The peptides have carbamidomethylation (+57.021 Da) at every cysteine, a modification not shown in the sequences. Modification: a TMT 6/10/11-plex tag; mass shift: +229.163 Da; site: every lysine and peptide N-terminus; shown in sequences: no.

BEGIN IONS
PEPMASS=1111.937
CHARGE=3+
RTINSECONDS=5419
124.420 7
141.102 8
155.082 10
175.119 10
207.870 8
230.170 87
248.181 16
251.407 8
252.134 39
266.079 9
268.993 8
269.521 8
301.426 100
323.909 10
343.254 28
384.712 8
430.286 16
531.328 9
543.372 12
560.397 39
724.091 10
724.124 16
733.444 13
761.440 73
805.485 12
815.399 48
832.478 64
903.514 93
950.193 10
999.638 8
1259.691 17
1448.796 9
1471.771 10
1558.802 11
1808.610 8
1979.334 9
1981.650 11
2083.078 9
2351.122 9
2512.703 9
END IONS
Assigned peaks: 175.12 y1 +R | 815.40 y9 | 1259.69 y11 +SK | 1471.77 y13 +PD | 1558.80 y14 +S | 343.25 b1 +L | 430.29 b2 +S | 543.37 b3 +L | 761.44 b4 +W(diox) | 832.48 b5 +A | 903.51 b6 +A | 733.44 a4 | 155.08 internal-PG | 252.13 internal-PPG | 230.17 intact tag
Suggested sequence: LSLW(diox)AAPPGPPLSGGLSPDSKPGGAPSSSR, 40%

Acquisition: Organism: Mus musculus. Sample details: run type: fraction series; material: hippocampus; time: 12 months of age; extract: RIPA-insoluble fraction (8 M urea, 2% SDS); tmt mix: wild type and N40K transgenic; fraction: 34. Protease: trypsin. Run on Q Exactive HF, fragmented with HCD.